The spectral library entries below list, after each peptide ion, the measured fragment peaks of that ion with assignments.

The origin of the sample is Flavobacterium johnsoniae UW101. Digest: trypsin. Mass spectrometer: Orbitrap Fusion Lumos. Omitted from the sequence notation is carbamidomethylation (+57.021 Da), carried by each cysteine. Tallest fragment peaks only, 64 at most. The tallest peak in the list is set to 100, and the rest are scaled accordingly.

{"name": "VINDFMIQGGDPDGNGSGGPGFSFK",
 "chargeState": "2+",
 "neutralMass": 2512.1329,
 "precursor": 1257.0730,
 "data": [[1323.601, 100, "y14"], [377.146, 78, "internal-NDF"], [228.134, 50], [1111.519, 47, "y12"], [916.511, 44], [682.358, 44, "y6"], [796.398, 32, "y8"], [531.315, 31], [544.249, 30], [1216.666, 30], [508.187, 28, "internal-NDFM"], [1526.690, 27], [631.386, 27], [1552.670, 27, "y17"], [721.329, 27], [1427.619, 26], [1264.555, 24], [1215.657, 23], [1087.616, 22], [739.381, 22, "y7"], [1151.473, 22], [268.166, 21], [720.339, 20, "b6"], [940.449, 20, "y10"], [185.165, 20, "a2"], [1663.701, 19, "y18-NH3"], [442.232, 18, "b4"], [230.077, 18, "internal-GGD"], [213.159, 17, "b2"], [1316.731, 17], [1306.587, 17, "y14-NH3"], [1501.813, 16], [816.468, 16], [589.297, 16, "b5"], [607.254, 16], [1315.728, 16], [1893.938, 15], [381.214, 15, "y3"], [815.462, 15], [1086.618, 15], [616.280, 14], [343.162, 14, "internal-IND"], [359.266, 13], [1415.003, 13], [1213.519, 13], [831.860, 13, "y18-H2O²⁺"], [1892.909, 13], [1038.420, 13], [621.271, 12], [1204.574, 12], [703.315, 12, "b6-NH3"], [924.397, 12], [216.098, 11], [561.305, 11, "a5"], [476.216, 11], [1123.924, 11], [175.118, 11], [199.614, 10], [915.393, 10], [367.235, 10], [500.215, 9], [349.285, 9], [364.596, 9], [543.461, 9]]}
Conf.: very high

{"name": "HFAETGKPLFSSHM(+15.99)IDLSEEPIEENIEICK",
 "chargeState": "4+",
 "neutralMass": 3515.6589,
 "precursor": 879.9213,
 "data": [[1034.481, 100, "y8"], [1244.617, 91, "y10"], [285.135, 83, "b2"], [307.143, 65, "y2"], [183.149, 62, "internal-PL-CO"], [257.140, 46, "a2"], [549.270, 44, "y4"], [907.930, 40, "b16²⁺"], [905.440, 39, "y7"], [771.378, 39, "b7"], [1147.564, 33, "y9"], [622.813, 32, "y10²⁺"], [420.228, 30, "y3"], [211.144, 30, "internal-PL"], [1137.029, 29, "b20²⁺"], [776.397, 28, "y6"], [605.623, 27, "b16³⁺"], [340.187, 25, "internal-EPI"], [485.215, 23, "b4"], [875.930, 23], [338.161, 23, "b3-H2O"], [1105.029, 21], [825.399, 20], [1044.480, 17], [662.355, 17, "y5"], [1016.469, 17, "y8-H2O"], [964.472, 17, "b17²⁺"], [643.284, 16, "b6"], [583.273, 16, "internal-PIEEN"], [793.875, 15, "b14²⁺"], [1072.508, 14, "b19²⁺"], [1007.988, 14, "b18²⁺"], [356.172, 14, "b3"], [999.479, 14, "b18-NH3²⁺"], [1128.536, 13], [1439.692, 13], [259.092, 12, "internal-EE"], [1064.005, 12, "b19-NH3²⁺"], [531.259, 12, "y4-H2O"], [469.230, 11, "internal-EEPI"], [586.262, 11, "b5"], [980.480, 11], [243.134, 11, "internal-IE"], [696.356, 11, "internal-PIEENI"], [850.417, 11, "b15²⁺"], [241.082, 11, "internal-EE-H2O"], [1374.655, 10, "y11 isotope"], [1373.654, 10, "y11"], [468.209, 10], [615.261, 10], [1157.563, 10], [720.356, 10, "b13²⁺"], [217.082, 10, "internal-SE"], [938.484, 10], [568.251, 10, "b5-H2O"], [1226.594, 9], [666.323, 9], [706.356, 9], [950.473, 9], [834.345, 9], [227.103, 9, "internal-EP"], [522.745, 9], [346.124, 9, "internal-SEE"], [998.983, 8, "b18-H2O²⁺"]]}
Conf.: very high

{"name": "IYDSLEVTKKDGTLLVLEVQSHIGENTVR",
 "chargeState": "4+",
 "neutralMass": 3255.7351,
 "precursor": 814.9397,
 "data": [[249.159, 100, "a2"], [1012.512, 86, "y9"], [1140.575, 78, "y10"], [675.341, 76, "y6"], [788.425, 72, "y7"], [925.482, 50, "y8"], [1368.684, 40, "y12"], [1481.768, 37, "y13"], [201.123, 34, "internal-SL"], [277.155, 28, "b2"], [445.193, 28, "internal-DSLE"], [741.387, 28, "y13²⁺"], [489.276, 26, "y4"], [1239.639, 25, "y11"], [175.118, 24, "y1"], [957.579, 24], [790.921, 24, "y14²⁺"], [1580.833, 23, "y14"], [1048.893, 23], [957.760, 23], [298.138, 22], [243.133, 22, "internal-LE"], [994.529, 21], [490.302, 20], [463.745, 19], [994.884, 19], [213.159, 18, "internal-LV"], [330.166, 17, "internal-SLE"], [995.201, 17], [994.208, 17, "y27³⁺"], [392.181, 17, "b3"], [173.128, 17, "internal-SL-CO"], [1300.663, 17], [620.826, 16], [1040.547, 16, "y19²⁺"], [1871.710, 16], [348.192, 15], [1499.836, 15], [956.756, 15], [1301.637, 14], [342.202, 14, "internal-LEV"], [1104.600, 14, "y20²⁺"], [599.335, 14], [684.844, 13, "y12²⁺"], [178.220, 13], [304.127, 13], [479.212, 13, "b4"], [681.180, 13], [502.229, 12], [532.857, 12], [634.958, 12], [187.108, 12], [278.114, 12], [245.126, 12], [227.102, 12], [332.839, 11], [215.139, 11, "internal-TL"], [236.794, 11], [183.113, 11, "internal-SL-H2O"], [167.982, 10], [181.188, 10], [163.343, 10], [175.070, 10]]}
Conf.: very high